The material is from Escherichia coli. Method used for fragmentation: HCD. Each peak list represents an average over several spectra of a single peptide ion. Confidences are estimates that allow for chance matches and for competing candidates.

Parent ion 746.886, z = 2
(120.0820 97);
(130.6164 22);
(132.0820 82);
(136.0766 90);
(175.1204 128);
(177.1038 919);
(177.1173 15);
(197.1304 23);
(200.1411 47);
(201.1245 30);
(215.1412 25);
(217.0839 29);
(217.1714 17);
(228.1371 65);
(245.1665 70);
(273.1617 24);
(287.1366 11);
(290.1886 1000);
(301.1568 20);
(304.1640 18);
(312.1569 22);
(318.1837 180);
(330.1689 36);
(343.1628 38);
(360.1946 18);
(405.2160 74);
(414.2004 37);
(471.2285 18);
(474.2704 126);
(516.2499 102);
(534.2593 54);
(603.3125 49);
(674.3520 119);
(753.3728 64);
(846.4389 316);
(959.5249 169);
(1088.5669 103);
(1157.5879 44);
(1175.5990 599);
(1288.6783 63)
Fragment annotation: a2 (290.1886) | a1 (177.1038) | y11 (1175.5990) | y8 (846.4389) | b2 (318.1837) | y9 (959.5249) | y1 (175.1204) | y4 (474.2704) | y6 (674.3520) | y10 (1088.5669) | b4-18 (516.2499) | immonium F (120.0820) | b3 (405.2160) | y12 (1288.6783) | b4 (534.2593) | y5 (603.3125) | y11-18 (1157.5879) | int(LSE) (330.1689) | int(LS) (201.1245) | int(SE) (217.0839) | int(LT) (215.1412) | int(LT-18) (197.1304) | int(LSE-18) (312.1569) | y2 (304.1640) | y2-17 (287.1366)
Candidate peptides: {"(cam)-FLSELTAAEGLER": 0.99}
Chemical formula: C65H105N17O23 | Bonds covered: 10 of 12